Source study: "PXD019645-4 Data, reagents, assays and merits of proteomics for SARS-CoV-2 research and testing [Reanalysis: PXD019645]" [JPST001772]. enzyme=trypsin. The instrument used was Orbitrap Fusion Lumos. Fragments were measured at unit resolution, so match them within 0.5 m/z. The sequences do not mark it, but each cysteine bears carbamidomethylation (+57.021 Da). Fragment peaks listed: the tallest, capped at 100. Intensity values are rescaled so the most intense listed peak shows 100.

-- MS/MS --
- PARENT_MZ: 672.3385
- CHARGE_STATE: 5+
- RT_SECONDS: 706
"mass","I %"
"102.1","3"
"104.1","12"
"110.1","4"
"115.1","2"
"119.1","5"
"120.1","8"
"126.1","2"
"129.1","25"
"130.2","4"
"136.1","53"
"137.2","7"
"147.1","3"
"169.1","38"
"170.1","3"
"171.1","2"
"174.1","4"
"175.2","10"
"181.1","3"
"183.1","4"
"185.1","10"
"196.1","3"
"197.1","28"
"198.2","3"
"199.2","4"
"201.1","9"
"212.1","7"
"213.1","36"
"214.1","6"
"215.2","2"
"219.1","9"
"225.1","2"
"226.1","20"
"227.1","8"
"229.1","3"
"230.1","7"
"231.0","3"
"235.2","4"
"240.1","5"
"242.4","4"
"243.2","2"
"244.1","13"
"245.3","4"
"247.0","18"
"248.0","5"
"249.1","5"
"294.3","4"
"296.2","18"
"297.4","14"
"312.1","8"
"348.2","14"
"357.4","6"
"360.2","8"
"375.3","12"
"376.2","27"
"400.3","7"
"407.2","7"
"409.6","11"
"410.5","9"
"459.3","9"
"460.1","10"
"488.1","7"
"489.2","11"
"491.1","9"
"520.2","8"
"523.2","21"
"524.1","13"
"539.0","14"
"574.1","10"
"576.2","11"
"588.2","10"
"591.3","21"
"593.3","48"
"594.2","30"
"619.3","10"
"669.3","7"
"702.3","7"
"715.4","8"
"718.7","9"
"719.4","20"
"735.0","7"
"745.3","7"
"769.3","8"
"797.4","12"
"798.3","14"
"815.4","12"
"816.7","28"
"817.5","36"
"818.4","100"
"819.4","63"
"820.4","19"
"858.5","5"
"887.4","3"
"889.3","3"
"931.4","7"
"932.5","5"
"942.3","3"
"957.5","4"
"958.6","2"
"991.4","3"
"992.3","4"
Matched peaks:
mz,ion
175.2,y1+ +R
312.1,y2+ +H
593.3,y5+ +PPS
818.4,y7+ +PQ
931.4,y8+ +L
247.0,b2+ +MD
360.2,b3+ +L
489.2,b4+ +E
991.4,b8+
219.1,a2+
104.1,M immonium
110.1,H immonium
136.1,Y immonium
819.4,y7+ isotope
932.5,y8+ isotope
Proposed sequence: MDLEKPNYIVPDYM[Oxidation]PVVYDKLPQPPSHR
Probability: 99%
PTMs: oxidation on M14; Molecular formula: C153H233N37O44S2; Monoisotopic mass: 3356.6574 Da; Backbone bonds with an ion: 9 of 27; Neutral mass: 3356.656 Da